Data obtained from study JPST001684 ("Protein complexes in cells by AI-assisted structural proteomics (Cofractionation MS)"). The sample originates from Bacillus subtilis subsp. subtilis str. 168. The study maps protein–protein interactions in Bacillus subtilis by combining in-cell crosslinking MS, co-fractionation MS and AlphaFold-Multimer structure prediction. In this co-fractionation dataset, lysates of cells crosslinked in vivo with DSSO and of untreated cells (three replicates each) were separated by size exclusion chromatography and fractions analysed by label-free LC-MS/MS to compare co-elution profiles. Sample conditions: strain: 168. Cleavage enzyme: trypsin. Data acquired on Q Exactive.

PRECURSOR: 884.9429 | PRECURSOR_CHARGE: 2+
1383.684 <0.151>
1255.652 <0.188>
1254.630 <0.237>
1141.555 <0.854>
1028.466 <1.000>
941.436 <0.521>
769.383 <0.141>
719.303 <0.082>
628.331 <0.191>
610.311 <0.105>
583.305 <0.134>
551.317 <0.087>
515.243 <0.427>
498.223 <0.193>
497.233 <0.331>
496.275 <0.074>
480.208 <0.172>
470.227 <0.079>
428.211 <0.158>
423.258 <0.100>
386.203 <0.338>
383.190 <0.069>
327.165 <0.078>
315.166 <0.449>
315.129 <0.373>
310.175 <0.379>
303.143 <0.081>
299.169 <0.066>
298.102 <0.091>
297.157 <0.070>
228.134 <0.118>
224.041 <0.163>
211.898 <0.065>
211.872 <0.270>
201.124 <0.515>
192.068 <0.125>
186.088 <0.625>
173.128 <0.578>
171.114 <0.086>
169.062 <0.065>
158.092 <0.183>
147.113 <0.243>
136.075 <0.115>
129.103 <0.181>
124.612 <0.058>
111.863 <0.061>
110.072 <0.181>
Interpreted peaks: y1-18 129.103 | immonium Y 136.075 | y1 147.113 | internal NA-28 158.092 | a2 173.128 | internal NA 186.088 | b2 201.124 | internal LN 228.134 | b3-18 297.157 | internal LNA 299.169 | y2 310.175 | internal NAE 315.129 | b3 315.166 | b4 386.203 | y3 423.258 | internal LNAE 428.211 | b5-18 497.233 | b5-17 498.223 | b5 515.243 | y4 551.317 | b6-18 610.311 | b6 628.331 | y6 769.383 | y8 941.436 | y9 1028.466 | y10 1141.555 | y11 1254.630 | y12 1383.684
Proposed peptide: SLNAEIISGDSMQIYK (0.99)
Mods: none
Theoretical neutral mass: 1767.8713 Da
Share of listed intensity explained: 80%
Cleavages seen: 12 of 15
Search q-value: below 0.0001
Observed mass: 1767.871 Da
Order not shown by the fragments: S1-L2, G9-D10, S11-M12